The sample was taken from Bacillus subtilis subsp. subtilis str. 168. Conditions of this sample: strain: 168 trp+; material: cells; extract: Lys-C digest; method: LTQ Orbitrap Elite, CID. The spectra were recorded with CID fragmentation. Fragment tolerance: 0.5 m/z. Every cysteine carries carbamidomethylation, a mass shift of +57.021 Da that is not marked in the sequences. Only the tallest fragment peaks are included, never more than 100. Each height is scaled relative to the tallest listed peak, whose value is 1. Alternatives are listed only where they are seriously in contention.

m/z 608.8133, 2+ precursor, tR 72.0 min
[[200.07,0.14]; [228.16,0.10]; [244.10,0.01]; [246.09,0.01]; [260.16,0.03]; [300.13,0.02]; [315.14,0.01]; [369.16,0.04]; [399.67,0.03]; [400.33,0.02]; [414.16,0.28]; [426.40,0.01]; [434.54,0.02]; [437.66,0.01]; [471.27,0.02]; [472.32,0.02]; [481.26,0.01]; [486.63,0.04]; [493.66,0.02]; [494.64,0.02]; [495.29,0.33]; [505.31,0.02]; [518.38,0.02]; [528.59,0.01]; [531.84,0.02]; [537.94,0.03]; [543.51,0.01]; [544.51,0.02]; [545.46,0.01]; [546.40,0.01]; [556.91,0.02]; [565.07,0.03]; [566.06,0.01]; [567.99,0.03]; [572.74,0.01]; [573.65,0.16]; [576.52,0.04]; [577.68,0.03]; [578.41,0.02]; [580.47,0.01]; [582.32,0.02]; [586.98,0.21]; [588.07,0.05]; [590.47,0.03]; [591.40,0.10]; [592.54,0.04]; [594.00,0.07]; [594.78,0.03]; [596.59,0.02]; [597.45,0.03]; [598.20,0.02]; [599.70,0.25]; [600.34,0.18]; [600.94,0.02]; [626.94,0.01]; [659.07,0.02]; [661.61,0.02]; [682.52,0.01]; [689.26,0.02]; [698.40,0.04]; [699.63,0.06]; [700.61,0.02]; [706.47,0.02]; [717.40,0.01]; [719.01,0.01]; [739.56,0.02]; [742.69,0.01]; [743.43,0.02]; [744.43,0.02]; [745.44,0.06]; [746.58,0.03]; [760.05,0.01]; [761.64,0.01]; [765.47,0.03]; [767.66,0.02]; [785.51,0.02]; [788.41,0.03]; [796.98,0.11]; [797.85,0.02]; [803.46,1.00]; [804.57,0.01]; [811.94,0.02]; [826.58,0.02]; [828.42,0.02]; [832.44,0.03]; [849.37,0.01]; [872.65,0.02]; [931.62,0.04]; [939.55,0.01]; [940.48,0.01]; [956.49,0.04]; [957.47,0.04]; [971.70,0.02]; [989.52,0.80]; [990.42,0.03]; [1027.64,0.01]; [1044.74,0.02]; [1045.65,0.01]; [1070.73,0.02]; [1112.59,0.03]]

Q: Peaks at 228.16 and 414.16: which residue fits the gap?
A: Gap: 186.00 | Match: tryptophan (W) | Residue mass: 186.08

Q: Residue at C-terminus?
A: Lysine (K)

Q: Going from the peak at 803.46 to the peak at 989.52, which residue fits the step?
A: Gap 186.06: tryptophan (W), residue mass 186.08.

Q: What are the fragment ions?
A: 260.16: y2, 518.38: y4, 706.47: y6, 803.46: y7, 989.52: y8, 495.29: y8++, 228.16: b2, 414.16: b3, 957.47: b8, 200.07: a2, 599.70: precursor-H2O++, 804.57: y7 isotope, 990.42: y8 isotope

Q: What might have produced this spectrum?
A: NIWPTSEEIK, 0.99

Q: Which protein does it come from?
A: tRNA nuclease WapA (wapA, Q07833), residues 812 to 821.